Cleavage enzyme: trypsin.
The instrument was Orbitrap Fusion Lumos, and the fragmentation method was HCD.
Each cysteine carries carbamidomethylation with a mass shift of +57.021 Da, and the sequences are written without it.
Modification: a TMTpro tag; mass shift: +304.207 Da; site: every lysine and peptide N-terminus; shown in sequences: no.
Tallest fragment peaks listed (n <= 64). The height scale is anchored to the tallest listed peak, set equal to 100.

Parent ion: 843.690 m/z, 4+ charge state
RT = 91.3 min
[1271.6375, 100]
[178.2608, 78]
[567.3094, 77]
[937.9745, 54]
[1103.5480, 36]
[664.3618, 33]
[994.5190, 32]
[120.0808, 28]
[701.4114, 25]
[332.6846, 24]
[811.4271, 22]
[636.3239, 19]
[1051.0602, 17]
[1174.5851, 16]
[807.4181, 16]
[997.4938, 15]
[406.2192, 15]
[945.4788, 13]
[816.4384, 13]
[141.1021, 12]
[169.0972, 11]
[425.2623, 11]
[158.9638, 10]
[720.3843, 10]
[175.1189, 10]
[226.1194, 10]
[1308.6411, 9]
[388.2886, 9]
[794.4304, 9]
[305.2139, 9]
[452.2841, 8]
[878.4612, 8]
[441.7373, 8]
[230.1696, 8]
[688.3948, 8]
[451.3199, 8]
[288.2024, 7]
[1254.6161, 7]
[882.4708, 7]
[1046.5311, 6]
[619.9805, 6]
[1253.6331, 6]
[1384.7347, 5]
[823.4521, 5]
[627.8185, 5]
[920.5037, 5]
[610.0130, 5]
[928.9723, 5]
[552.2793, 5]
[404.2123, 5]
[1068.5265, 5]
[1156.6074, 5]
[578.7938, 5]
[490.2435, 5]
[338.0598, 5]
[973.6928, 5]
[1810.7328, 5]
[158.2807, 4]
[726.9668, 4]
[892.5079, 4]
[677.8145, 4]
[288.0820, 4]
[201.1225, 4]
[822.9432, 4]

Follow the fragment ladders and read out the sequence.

Since the precursor at m/z 843.690 has charge 4+, its neutral mass is 3370.731 Da.

y ions in order from the C-terminus, measured from water plus a proton (19.018):
y1 175.1189: +156.1011 = R
y2 288.2024: +113.0835 = L/I
y3 425.2623: +137.0599 = H
y5 701.4114: +276.1491 = tentatively L/I + Y, order unknown
y6 816.4384: +115.0270 = D
y7 945.4788: +129.0404 = E
y8 1046.5311: +101.0523 = T
y9 1103.5480: +57.0169 = G
y10 1174.5851: +71.0371 = A
y11 1271.6375: +97.0524 = P
y12 1384.7347: +113.0972 = L/I
From the final y ion to the whole peptide (MH+): 1987.00 = an unassigned stretch

Reading from the N-terminal end, the b series starts at a proton (1.007):
b1 452.2841: +451.2768 = F with the terminal +304.21
b2 567.3094: +115.0253 = D
b3 664.3618: +97.0524 = P
b4 811.4271: +147.0653 = F
b5 882.4708: +71.0437 = A
b6 997.4938: +115.0230 = D
b7 1068.5265: +71.0327 = A

Joining the ladders at b 1068.5265 and y 1384.7347: 919.48 = an unassigned stretch

Sequence with mass gaps: FDPFADA{919.48}LPAGTED{276.1491}HLR. I and L are not distinguished.

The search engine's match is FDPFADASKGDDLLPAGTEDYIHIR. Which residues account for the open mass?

919.48: SK[+304.2071]GDDL, 919.494 by calculation
276.1491: YI, 276.147 by calculation
Peptide mass: 3370.733 Da (calculated).

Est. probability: 99%
Assignments:
120.08	immonium F
141.10	int. PA-CO
169.10	int. PA
175.12	y1
226.12	int. PAG
288.08	int. GDD
288.20	y2
305.21	intact tag
425.26	y3
452.28	b1
552.28	y9(2+)
567.31	b2
578.79	y10-H2O(2+)
627.82	y11-NH3(2+)
636.32	y11(2+)
664.36	b3
701.41	y5
720.38	int. KGDD
794.43	b9(2+)
811.43	b4
816.44	y6
822.94	b10(2+)
823.45	b10(2+) iso1
882.47	b5
928.97	b12-H2O(2+)
937.97	b12(2+)
945.48	y7
994.52	b13(2+)
997.49	b6
1046.53	y8
1051.06	b14(2+)
1068.53	b7
1103.55	y9
1174.59	y10
1253.63	y11-H2O
1254.62	y11-NH3
1271.64	y11
1384.73	y12